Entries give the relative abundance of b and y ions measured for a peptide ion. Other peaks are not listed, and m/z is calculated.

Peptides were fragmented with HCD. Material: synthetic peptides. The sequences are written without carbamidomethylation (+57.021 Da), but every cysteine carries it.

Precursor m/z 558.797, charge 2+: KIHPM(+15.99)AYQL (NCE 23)
132.102 = 8.3 y1
242.186 = 3.3 b2
260.160 = 14.6 y2
379.245 = 49.4 b3
429.221 = 12.2 b7++
493.250 = 100.0 b8++
494.261 = 3.7 y4
623.333 = 5.6 b5
694.370 = 5.8 b6
738.349 = 43.3 y6
857.434 = 30.6 b7
875.408 = 5.6 y7
985.492 = 15.1 b8

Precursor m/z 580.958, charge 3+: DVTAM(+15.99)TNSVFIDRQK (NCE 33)
147.113 = 15.9 y1
215.103 = 62.7 b2
216.140 = 5.2 y3++
275.171 = 3.7 y2
316.150 = 13.4 b3
330.195 = 2.3 y5++
403.730 = 11.7 y6++
431.272 = 34.2 y3
453.264 = 4.0 y7++
496.780 = 4.9 y8++
546.299 = 39.2 y4
553.801 = 10.8 y9++
604.325 = 32.9 y10++
659.383 = 36.0 y5
677.843 = 58.7 y11++
713.361 = 42.8 y12++
763.885 = 79.6 y13++
806.452 = 100.0 y6
813.419 = 2.4 y14++
905.520 = 23.8 y7
992.552 = 26.8 y8
1106.595 = 18.8 y9
1207.643 = 25.5 y10

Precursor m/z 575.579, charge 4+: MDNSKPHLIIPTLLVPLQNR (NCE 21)
314.182 = 57.3 y5++
363.716 = 5.0 y6++
417.220 = 4.0 y3
518.766 = 2.6 b9++
525.297 = 12.0 b14+++
530.305 = 2.7 y4
558.320 = 4.6 b15+++
627.357 = 100.0 y5
628.366 = 29.6 b17+++
674.358 = 7.9 b12++
726.426 = 7.6 y6
730.900 = 55.6 b13++
787.442 = 81.7 b14++
836.976 = 13.7 b15++
1149.609 = 3.8 b10

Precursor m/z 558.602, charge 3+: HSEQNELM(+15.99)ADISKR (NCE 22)
175.119 = 8.8 y1
225.098 = 20.8 b2
252.169 = 20.0 y4++
309.682 = 6.6 y5++
345.201 = 5.6 y6++
363.146 = 34.3 b6++
390.246 = 18.3 y3
418.718 = 25.0 y7++
419.688 = 35.4 b7++
475.260 = 41.8 y8++
482.199 = 9.0 b4
493.206 = 39.6 b8++
503.330 = 18.5 y4
596.242 = 24.8 b5
618.357 = 33.5 y5
660.832 = 7.0 y11++
689.394 = 74.3 y6
725.285 = 100.0 b6
768.870 = 83.8 y13++
836.429 = 94.0 y7
838.369 = 37.8 b7
949.514 = 9.1 y8

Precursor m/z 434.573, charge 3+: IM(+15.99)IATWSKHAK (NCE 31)
147.113 = 88.5 y1
218.150 = 25.5 y2
261.127 = 92.3 b2
355.209 = 79.7 y3
374.211 = 26.5 b3
378.711 = 16.7 y6++
429.235 = 57.3 y7++
445.248 = 12.0 b4
464.754 = 72.1 y8++
483.304 = 13.3 y4
521.296 = 83.9 y9++
546.296 = 38.9 b5
570.336 = 82.1 y5
594.813 = 100.0 y10++
857.463 = 54.3 y7
928.500 = 66.7 y8

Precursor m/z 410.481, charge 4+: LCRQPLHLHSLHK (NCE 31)
147.113 = 54.5 y1
215.615 = 4.8 b3++
242.648 = 10.6 y4++
274.122 = 7.3 b2
279.644 = 25.1 b4++
284.172 = 41.8 y2
291.168 = 2.1 y7+++
311.177 = 19.5 y5++
328.171 = 17.7 b5++
361.214 = 2.8 y9+++
367.719 = 16.3 y6++
384.713 = 5.5 b6++
385.878 = 3.0 b9+++
397.256 = 10.5 y3
430.223 = 29.8 b3
436.248 = 50.0 y7++
453.242 = 46.6 b7++
455.934 = 9.3 y11+++
484.288 = 46.9 y4
492.791 = 12.3 y8++
498.270 = 17.7 b12+++
509.277 = 100.0 y12+++
509.784 = 13.2 b8++
541.317 = 23.4 y9++
558.282 = 51.8 b4
578.314 = 11.9 b9++
621.347 = 52.3 y5
621.830 = 27.6 b10++
655.334 = 57.0 b5
678.372 = 5.0 b11++
734.431 = 27.7 y6
768.419 = 22.9 b6
871.490 = 13.7 y7
905.477 = 19.6 b7
1018.561 = 7.8 b8
1242.652 = 5.2 b10

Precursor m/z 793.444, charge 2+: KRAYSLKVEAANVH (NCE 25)
156.077 = 44.7 y1
255.145 = 10.1 y2
369.188 = 7.8 y3
440.225 = 3.4 y4
511.262 = 8.2 y5
609.354 = 3.3 b11++
640.305 = 6.1 y6
666.375 = 16.0 b12++
715.909 = 100.0 b13++
719.420 = 4.4 b6
729.397 = 6.0 y13++
739.373 = 3.8 y7
847.515 = 6.8 b7
946.583 = 5.5 b8
1075.626 = 8.1 b9
1146.663 = 3.9 b10
1217.700 = 8.6 b11
1301.685 = 4.1 y12
1331.743 = 7.2 b12
1430.811 = 24.1 b13

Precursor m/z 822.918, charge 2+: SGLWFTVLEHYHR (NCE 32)
175.119 = 33.6 y1
258.145 = 20.3 b3
312.178 = 16.9 y2
444.224 = 29.9 b4
475.241 = 20.9 y3
591.293 = 5.2 b5
601.309 = 21.0 y9++
612.300 = 51.9 y4
694.349 = 25.4 y10++
741.343 = 36.2 y5
854.427 = 70.5 y6
953.495 = 46.3 y7
1054.543 = 100.0 y8
1201.611 = 99.4 y9
1387.691 = 19.8 y10